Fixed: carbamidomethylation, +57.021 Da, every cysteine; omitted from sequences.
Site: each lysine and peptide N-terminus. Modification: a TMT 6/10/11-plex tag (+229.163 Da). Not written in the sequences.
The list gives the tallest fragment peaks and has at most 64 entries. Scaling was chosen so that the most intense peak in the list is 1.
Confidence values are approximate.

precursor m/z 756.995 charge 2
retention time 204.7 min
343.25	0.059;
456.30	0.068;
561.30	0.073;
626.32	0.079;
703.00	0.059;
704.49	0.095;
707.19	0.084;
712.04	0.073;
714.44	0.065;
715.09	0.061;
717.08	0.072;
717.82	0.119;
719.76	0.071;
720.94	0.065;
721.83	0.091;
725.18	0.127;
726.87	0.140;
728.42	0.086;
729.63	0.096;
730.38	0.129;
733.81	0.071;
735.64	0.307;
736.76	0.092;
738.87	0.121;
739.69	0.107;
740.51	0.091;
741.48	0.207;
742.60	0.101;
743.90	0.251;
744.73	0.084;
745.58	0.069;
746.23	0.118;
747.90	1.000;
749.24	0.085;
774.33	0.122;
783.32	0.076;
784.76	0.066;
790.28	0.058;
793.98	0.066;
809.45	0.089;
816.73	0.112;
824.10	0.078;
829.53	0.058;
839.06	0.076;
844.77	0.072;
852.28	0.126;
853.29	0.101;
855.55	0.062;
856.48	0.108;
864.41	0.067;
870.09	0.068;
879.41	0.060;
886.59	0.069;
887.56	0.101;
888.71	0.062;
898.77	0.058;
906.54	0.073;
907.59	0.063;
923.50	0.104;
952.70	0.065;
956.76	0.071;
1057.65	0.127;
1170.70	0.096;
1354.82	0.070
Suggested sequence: LLGLLNVQGK
Certainty: near certain, 99%
Other candidates: none found
Chemical formula: C64[13C]8H127N15[15N]2O17
Intensity explained: 27%
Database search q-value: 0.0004
Protein: Malonyl-CoA decarboxylase, mitochondrial (Mlycd, Q920F5)
Observed mass: 1511.975 Da
Interpreted peaks:
343.25  b1
456.30  b2
561.30  y3
626.32  b4
747.90  p-H2O++
774.33  y5
887.56  y6
888.71  y6 13C
952.70  b7
1057.65  y8
1170.70  y9

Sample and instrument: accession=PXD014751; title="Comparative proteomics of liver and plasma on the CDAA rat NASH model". Organism: Rattus norvegicus. Experimental condition: strain: Han Wistar (RjHan:WI); time: 12 weeks on diet; diet: CDAA and CSAA animals mixed in one TMT plex. enzyme=trypsin. The instrument in this experiment was Orbitrap Fusion Lumos; ions were fragmented by CID. Fragment tolerance: 0.5 m/z.